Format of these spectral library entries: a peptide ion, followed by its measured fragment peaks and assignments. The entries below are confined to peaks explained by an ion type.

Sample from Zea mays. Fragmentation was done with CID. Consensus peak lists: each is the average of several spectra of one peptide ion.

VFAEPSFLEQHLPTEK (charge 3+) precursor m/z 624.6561
	mz 247.137 intens 0.17 = b2
	mz 318.175 intens 0.11 = b3
	mz 377.196 intens 0.06 = y3
	mz 447.220 intens 0.05 = b4
	mz 474.250 intens 0.29 = y4
	mz 587.329 intens 0.09 = y5
	mz 621.318 intens 0.11 = y10²⁺
	mz 704.355 intens 0.07 = y12-H2O²⁺
	mz 713.363 intens 1.00 = y12²⁺
	mz 724.388 intens 0.08 = y6
	mz 768.877 intens 0.10 = y13-H2O²⁺
	mz 769.378 intens 0.12 = y13-NH3²⁺
	mz 777.884 intens 0.07 = y13²⁺
	mz 778.384 intens 0.15 = b7
	mz 804.896 intens 0.05 = y14-NH3²⁺
	mz 813.404 intens 0.44 = y14²⁺
	mz 852.437 intens 0.06 = y7
	mz 878.419 intens 0.06 = y15-NH3²⁺
	mz 886.935 intens 0.11 = y15²⁺
	mz 981.485 intens 0.18 = y8
	mz 1094.569 intens 0.08 = y9
	mz 1095.577 intens 0.08 = y9 M+1
	mz 1425.725 intens 0.02 = y12
Match confidence: very high, 99%

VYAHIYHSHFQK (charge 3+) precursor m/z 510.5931
	mz 235.142 intens 0.22 = a2
	mz 322.178 intens 0.18 = internal AHI
	mz 422.234 intens 0.30 = y3
	mz 473.727 intens 0.12 = y7²⁺
	mz 477.562 intens 0.15 = y11³⁺
	mz 477.897 intens 0.21 = y11³⁺ M+1
	mz 559.291 intens 0.21 = y4
	mz 598.792 intens 0.69 = y9²⁺
	mz 634.310 intens 1.00 = y10²⁺
	mz 646.321 intens 0.28 = y5
	mz 707.332 intens 0.14 = y11-NH3²⁺
	mz 715.840 intens 0.81 = y11²⁺
	mz 783.378 intens 0.34 = y6
	mz 946.440 intens 0.69 = y7
	mz 1059.522 intens 0.41 = y8
Match confidence: very high, 99%

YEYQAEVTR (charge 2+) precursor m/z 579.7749
	mz 265.112 intens 0.22 = a2
	mz 292.123 intens 0.11 = internal YQ
	mz 293.107 intens 0.26 = b2
	mz 375.230 intens 0.06 = y3
	mz 425.200 intens 0.04 = y7-NH3²⁺
	mz 433.720 intens 0.09 = y7²⁺
	mz 456.169 intens 0.08 = b3
	mz 504.271 intens 0.23 = y4
	mz 575.305 intens 0.75 = y5
	mz 584.229 intens 0.06 = b4
	mz 685.350 intens 0.07 = y6-H2O
	mz 686.335 intens 0.16 = y6-NH3
	mz 703.363 intens 0.74 = y6
	mz 849.393 intens 0.07 = y7-NH3
	mz 866.425 intens 1.00 = y7
	mz 977.458 intens 0.05 = y8-H2O
	mz 978.458 intens 0.06 = y8-H2O M+1
	mz 995.466 intens 0.26 = y8
Match confidence: very high, 99%